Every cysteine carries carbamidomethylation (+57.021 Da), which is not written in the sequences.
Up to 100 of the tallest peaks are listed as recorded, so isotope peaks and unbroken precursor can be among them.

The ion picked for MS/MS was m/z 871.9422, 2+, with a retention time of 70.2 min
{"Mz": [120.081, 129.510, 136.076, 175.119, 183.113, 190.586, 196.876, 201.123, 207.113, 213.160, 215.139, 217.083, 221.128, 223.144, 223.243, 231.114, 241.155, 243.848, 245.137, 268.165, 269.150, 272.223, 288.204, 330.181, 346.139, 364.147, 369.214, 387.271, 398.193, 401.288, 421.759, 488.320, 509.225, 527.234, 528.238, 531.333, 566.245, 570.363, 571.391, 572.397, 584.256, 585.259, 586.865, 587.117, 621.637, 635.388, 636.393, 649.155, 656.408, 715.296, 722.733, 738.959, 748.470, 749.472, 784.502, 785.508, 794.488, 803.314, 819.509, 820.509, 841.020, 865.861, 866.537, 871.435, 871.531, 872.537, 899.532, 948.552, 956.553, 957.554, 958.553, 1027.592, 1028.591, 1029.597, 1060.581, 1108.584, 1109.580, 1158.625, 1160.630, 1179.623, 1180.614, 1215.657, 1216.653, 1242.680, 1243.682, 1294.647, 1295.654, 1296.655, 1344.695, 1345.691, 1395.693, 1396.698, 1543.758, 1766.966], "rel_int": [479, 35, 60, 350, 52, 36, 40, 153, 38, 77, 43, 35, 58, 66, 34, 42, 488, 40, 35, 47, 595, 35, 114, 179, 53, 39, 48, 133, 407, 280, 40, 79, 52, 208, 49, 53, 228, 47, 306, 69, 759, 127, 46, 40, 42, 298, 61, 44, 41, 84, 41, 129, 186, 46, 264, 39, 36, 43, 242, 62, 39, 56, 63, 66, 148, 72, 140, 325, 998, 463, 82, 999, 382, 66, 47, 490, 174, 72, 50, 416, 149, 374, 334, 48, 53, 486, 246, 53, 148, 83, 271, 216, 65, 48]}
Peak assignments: 1108.584 y9+, 1294.647 y11+, 120.081 imm. F, 1179.623 y10+, 175.119 y1+, 948.552 y8+, 635.388 y5+, 1395.693 y12+, 1295.654 y11+ 13C, 819.509 y7+, 1396.698 y12+ 13C, 748.470 y6+, 330.181 b3-H2O+, 1109.580 y9+ 13C, 201.123 b2+, 387.271 y3+, 488.320 y4+, 820.509 y7+ 13C, 636.393 y5+ 13C, 1296.655 y11+ 13C2, 183.113 b2-H2O+, 749.472 y6+ 13C
First choice: LSFTDACEAIFTLVR
Confidence: 99%
Modifications: only the fixed ones | Matched intensity: 32% | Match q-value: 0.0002 | Source protein: Methionine--tRNA ligase (metG, Q55729) | Protein positions: 412-426 | Protein's organism: Synechocystis sp. | Order not fixed by the main ion series: L1-S2, L13-V14

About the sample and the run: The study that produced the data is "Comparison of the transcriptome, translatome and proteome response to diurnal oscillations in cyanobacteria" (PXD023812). The sample was taken from Synechocystis sp. PCC 6803 substr. GT-I. Sample details: strain: PCC 6803 substrain GT-I; material: cells; medium: BG-11; setting: turbidostat photobioreactor, artificial day-night light regime, 7% CO2. The digestion used trypsin. Run on Q Exactive HF, fragmented with HCD.